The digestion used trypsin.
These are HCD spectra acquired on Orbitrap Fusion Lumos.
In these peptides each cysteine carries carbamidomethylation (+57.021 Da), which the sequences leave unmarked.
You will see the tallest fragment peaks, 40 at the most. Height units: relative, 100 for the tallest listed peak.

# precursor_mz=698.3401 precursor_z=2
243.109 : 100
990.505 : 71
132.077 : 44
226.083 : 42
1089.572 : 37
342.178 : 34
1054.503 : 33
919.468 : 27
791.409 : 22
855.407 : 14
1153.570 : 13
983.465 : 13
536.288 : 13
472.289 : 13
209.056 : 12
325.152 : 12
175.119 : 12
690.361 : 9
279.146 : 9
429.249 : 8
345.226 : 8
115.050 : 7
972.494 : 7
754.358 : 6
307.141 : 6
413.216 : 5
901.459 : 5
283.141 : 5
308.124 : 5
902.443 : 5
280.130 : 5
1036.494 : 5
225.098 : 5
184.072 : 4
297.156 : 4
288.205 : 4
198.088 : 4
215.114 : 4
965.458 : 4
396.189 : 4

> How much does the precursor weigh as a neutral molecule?
By the relation M = (m/z − 1.00728) × 2, M is 1394.666 Da.

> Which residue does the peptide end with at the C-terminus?
R (arginine).

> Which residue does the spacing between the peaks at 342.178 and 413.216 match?
The separation is 71.038, consistent with alanine (A) at residue mass 71.037.

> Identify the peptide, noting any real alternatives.
#1 NQVAQTW[+31.9898]TM[+15.9949]LR	probable, 90%

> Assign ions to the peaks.
- y1 +R, 175.119
- y2 +L, 288.205
- y4 +TM[+15.9949], 536.288
- y5 +W[+31.9898], 754.358
- y6 +T, 855.407
- y7 +Q, 983.465
- y8 +A, 1054.503
- y9 +V, 1153.570
- b2 +NQ, 243.109
- b3 +V, 342.178
- b4 +A, 413.216
- y4-64, 472.289
- y5-64, 690.361
- y6-64, 791.409
- y7-64, 919.468
- y7-18, 965.458
- y8-64, 990.505
- y8-18, 1036.494
- y9-64, 1089.572
- b2-18, 225.098
- b2-17, 226.083
- b3-17, 325.152
- b4-17, 396.189
- a2, 215.114

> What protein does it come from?
GATOR2 complex protein WDR24 (WDR24, Q96S15), residues 443 to 453.

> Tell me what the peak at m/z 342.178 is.
The m/z 342.178 peak is b3, meaning the first 3 residues (NQV), charge 1+.

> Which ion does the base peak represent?
That's b2 at m/z 243.109, in other words the first 2 residues (NQ), charge 1+.